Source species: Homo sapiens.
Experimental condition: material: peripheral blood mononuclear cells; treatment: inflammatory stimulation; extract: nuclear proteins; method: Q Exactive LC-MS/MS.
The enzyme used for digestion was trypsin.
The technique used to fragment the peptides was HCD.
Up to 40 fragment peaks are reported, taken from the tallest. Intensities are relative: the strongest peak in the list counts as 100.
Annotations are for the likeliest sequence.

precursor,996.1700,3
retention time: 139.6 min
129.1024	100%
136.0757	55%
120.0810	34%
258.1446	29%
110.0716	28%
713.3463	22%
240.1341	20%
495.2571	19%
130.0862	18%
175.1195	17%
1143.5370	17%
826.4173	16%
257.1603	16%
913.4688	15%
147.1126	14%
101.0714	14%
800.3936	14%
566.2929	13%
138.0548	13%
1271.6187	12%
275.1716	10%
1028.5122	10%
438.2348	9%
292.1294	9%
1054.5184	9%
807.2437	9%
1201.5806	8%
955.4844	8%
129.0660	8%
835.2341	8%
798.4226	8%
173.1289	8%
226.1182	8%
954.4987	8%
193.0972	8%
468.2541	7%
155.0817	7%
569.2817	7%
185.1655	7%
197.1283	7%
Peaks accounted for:
m/z 101.07: Q immonium
m/z 110.07: H immonium
m/z 120.08: F immonium
m/z 129.07: internal AG
m/z 129.10: y1-H2O+
m/z 130.09: y1-NH3+
m/z 136.08: Y immonium
m/z 147.11: y1+
m/z 240.13: b2-H2O+
m/z 257.16: y2-H2O+
m/z 258.14: b2+
m/z 275.17: y2+
m/z 292.13: internal YQ
m/z 438.23: y3+
m/z 495.26: y4+
m/z 566.29: y5+
m/z 713.35: b7+
m/z 798.42: a8+
m/z 800.39: y7+
m/z 826.42: b8+
m/z 913.47: y8+
m/z 954.50: b9+
m/z 1028.51: y9+
m/z 1143.54: y10+
m/z 1271.62: y11+
Peptide call: KEFGGGHIKDELFGTVKDDLSFAGYQK (prob. 99%)
Formula: C136H204N34O42
Calculated mass: 2985.4872 Da
Precursor error: +0.3 ppm
Species: Homo sapiens
Order taken from the database: K1-E2, F3-H7, D10-V16, S21-F22